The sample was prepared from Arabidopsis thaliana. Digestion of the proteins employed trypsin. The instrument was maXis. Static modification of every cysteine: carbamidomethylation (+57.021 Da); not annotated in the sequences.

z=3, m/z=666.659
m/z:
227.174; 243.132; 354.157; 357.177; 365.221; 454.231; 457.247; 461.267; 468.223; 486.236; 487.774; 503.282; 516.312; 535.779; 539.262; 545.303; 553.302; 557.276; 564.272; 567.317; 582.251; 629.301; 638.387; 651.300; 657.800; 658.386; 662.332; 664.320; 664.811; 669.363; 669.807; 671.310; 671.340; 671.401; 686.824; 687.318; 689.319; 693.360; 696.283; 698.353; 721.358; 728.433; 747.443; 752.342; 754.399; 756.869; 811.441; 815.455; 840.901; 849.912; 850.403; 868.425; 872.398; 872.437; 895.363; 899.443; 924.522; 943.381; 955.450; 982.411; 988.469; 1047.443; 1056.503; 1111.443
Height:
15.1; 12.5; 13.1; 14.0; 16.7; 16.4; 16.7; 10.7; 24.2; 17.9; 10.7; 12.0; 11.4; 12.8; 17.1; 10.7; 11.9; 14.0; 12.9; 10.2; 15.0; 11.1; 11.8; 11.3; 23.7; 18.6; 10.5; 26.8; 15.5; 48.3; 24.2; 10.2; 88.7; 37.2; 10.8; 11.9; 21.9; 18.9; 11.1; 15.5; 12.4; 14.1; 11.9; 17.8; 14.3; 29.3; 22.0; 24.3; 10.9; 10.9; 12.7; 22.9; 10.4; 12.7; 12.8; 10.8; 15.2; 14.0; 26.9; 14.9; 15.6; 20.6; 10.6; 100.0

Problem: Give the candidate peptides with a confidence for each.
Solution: EAVWAISNATSGGNHDQIK, 0.99

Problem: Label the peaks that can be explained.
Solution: 357.177 = int(DQI) | 468.223 = b4-H2O | 486.236 = b4 | 503.282 = y4 | 539.262 = b5-H2O | 557.276 = b5 | 564.272 = y11++ | 664.811 = y13++ | 721.358 = y14++ | 754.399 = y6 | 756.869 = y15++ | 840.901 = y16-H2O++ | 849.912 = y16++ | 850.403 = y8-H2O | 868.425 = y8 | 899.443 = y17++ | 955.450 = y9 | 1056.503 = y10

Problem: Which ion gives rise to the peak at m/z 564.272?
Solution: m/z 564.272 is y11++: the last 11 residues (ATSGGNHDQIK), charge 2+.

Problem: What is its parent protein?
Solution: Importin subunit alpha-6 (IMPA6, Q9FWY7), residues 392 to 410 (other genes whose proteins hold it: 3).